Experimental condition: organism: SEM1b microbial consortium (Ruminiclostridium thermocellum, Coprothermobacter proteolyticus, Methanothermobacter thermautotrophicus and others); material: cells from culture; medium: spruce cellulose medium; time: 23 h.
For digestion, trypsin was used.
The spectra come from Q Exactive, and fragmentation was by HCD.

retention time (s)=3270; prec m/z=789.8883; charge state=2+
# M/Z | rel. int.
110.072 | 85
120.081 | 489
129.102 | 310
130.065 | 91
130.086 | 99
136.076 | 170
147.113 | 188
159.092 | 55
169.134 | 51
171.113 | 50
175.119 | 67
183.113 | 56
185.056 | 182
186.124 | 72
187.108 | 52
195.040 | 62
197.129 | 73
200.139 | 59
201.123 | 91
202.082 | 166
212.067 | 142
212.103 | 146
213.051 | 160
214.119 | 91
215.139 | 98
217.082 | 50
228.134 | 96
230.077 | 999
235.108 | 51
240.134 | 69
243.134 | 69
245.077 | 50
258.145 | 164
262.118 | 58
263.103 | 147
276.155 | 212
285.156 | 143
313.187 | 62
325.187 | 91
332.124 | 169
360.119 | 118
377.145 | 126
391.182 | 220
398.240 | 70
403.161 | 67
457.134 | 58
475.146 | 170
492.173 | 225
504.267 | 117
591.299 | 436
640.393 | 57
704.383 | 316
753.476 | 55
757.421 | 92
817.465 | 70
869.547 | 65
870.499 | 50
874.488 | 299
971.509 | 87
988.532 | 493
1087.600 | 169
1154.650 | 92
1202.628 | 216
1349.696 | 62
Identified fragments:
- 147.113: y1+ +K
- 276.155: y2+ +E
- 391.182: y3+ +D
- 504.267: y4+ +L
- 591.299: y5+ +S
- 704.383: y6+ +L
- 817.465: y7+ +L
- 874.488: y8+ +G
- 988.532: y9+ +N
- 1087.600: y10+ +V
- 1202.628: y11+ +D
- 1349.696: y12+ +F
- 230.077: b2+ +DN
- 377.145: b3+ +F
- 492.173: b4+ +D
- 129.102: y1-H2O+
- 130.086: y1-NH3+
- 258.145: y2-H2O+
- 971.509: y9-NH3+
- 212.067: b2-H2O+
- 213.051: b2-NH3+
- 360.119: b3-NH3+
- 475.146: b4-NH3+
- 202.082: a2+
- 171.113: int. GL
- 183.113: int. LS-H2O
- 186.124: int. VN-CO
- 201.123: int. LS
- 214.119: int. VN
- 217.082: int. DE-CO
- 235.108: int. FD-CO
- 245.077: int. DE
- 262.118: int. NF
- 263.103: int. FD
- 285.156: int. NGL
- 398.240: int. NGLL
- 120.081: imm F
Peptide matches:
- DNFDVNGLLSLDEK [near certain]
Modifications: none | Calculated mass: 1577.7573 Da | Matched intensity: 75% | Backbone bonds with an ion: 12 of 13 | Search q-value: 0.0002 | Source protein: Serine--tRNA ligase (serS, A3DI04) | Position in protein: 23-36 | Measured neutral mass: 1577.762 Da | Residues the ladder does not order: D1-N2